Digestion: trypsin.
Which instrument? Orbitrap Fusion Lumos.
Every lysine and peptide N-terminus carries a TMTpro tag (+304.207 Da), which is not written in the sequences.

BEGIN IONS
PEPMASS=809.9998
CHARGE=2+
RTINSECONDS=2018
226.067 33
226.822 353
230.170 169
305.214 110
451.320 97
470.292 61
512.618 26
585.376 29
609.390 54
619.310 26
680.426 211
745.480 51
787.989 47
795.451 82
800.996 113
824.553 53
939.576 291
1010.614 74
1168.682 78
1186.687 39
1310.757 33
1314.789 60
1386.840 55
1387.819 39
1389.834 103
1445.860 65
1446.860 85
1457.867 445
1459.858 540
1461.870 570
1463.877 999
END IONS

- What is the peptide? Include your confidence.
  {"SKDAGTK": 0.95}

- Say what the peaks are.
  451.320: y1, 609.390: y3, 680.426: y4, 795.451: y5, 824.553: b2, 939.576: b3, 1010.614: b4, 1168.682: b6, 800.996: precursor-H2O^2, 305.214: tag ion

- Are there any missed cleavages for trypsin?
  1 missed, following K2.